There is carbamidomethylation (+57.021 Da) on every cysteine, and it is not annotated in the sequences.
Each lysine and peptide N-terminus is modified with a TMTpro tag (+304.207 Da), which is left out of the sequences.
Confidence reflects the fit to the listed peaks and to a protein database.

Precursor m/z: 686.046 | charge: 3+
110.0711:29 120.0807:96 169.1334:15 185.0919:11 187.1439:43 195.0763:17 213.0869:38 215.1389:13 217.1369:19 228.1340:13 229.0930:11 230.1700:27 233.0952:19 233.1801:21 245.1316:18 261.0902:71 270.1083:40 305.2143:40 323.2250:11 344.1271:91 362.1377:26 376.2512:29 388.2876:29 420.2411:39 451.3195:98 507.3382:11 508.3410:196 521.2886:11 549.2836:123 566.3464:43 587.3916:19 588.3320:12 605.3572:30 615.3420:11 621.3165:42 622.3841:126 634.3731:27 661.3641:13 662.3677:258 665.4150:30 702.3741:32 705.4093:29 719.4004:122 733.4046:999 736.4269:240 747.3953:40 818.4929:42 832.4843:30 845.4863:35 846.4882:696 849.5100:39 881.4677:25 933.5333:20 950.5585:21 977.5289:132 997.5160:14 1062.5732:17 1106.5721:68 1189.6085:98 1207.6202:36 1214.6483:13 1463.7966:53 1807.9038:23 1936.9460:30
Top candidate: DEIAIMETINNGK [very strong]
Modifications: only the fixed ones
Chemical formula: C76[13C]14H152N18[15N]4O29S
Matched intensity: 83%
Bond coverage: 12 of 12
From protein: 4-trimethylaminobutyraldehyde dehydrogenase (Aldh9a1, Q9JLJ3)
Species: Rattus norvegicus
Stretches of unproven order: none
Marked peaks:
int TI-CO 187.1439
int TI 215.1389
int IM-CO 217.1369
int IN 228.1340
int NN 229.0930
int ME-CO 233.0952
int IM 245.1316
int ME 261.0902
cleaved tag 305.2143
int MET-H2O 344.1271
int MET 362.1377
b1 420.2411
y1 451.3195
y2 508.3410
a2 521.2886
b2 549.2836
y3-NH3 605.3572
y3 622.3841
a3 634.3731
b3 662.3677
a4 705.4093
y4-NH3 719.4004
b4 733.4046
y4 736.4269
a5 818.4929
y5-NH3 832.4843
b5 846.4882
y5 849.5100
y6-NH3 933.5333
y6 950.5585
b6 977.5289
y7-NH3 1062.5732
b7 1106.5721
b8-H2O 1189.6085
b8 1207.6202

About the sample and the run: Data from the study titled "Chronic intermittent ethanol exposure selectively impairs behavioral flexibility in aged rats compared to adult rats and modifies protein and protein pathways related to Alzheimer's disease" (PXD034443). The specimen is from Rattus norvegicus. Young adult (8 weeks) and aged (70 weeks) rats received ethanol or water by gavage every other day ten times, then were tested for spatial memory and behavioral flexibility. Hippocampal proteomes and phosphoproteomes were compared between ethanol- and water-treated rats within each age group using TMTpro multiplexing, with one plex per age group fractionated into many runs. The enzyme used for digestion was trypsin. Acquired on Q Exactive HF.